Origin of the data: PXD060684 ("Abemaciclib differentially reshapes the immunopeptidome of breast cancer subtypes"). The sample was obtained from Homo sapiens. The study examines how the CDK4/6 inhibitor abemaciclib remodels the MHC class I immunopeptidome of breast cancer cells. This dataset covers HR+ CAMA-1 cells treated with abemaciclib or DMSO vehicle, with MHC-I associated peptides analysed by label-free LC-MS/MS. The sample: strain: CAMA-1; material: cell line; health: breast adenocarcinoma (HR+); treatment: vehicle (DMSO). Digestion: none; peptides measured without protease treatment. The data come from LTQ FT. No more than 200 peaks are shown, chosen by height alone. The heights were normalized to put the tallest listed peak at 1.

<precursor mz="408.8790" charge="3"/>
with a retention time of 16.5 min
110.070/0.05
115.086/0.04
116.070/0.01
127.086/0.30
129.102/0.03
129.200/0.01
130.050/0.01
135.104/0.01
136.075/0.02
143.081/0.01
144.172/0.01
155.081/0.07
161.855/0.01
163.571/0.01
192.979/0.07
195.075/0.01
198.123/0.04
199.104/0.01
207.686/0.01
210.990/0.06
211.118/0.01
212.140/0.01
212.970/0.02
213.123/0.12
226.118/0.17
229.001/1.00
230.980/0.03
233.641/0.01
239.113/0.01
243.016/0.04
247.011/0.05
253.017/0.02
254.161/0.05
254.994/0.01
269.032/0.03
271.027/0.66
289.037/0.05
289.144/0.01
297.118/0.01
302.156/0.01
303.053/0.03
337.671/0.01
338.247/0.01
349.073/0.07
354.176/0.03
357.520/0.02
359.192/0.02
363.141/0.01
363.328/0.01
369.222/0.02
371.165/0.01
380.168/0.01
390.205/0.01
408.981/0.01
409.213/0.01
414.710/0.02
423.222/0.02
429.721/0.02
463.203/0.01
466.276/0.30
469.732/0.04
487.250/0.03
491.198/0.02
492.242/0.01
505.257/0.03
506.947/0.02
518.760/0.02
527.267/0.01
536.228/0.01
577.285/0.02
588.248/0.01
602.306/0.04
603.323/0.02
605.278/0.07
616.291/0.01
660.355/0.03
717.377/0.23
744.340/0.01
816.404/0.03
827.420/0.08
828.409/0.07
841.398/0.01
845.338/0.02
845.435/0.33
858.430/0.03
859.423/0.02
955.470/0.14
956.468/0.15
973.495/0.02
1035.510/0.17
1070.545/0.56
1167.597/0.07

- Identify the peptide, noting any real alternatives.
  {"GPPQQGGHPRPP": "99%"}

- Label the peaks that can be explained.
  116.070 = y1 | 213.123 = y2 | 369.222 = y3 | 466.276 = y4 | 233.641 = y4^2 | 660.355 = y6 | 717.377 = y7 | 359.192 = y7^2 | 845.435 = y8 | 423.222 = y8^2 | 973.495 = y9 | 487.250 = y9^2 | 1070.545 = y10 | 357.520 = y10^3 | 1167.597 = y11 | 155.081 = b2 | 828.409 = y8-NH3 | 414.710 = y8-NH3^2 | 956.468 = y9-NH3 | 527.267 = y10-NH3^2 | 127.086 = a2 | 198.123 = int. PQ-CO | 226.118 = int. PQ | 254.161 = int. PR | 354.176 = int. PQQ | 371.165 = int. QQGG | 380.168 = int. QGGH | 605.278 = int. PQQGGH | 110.070 = imm H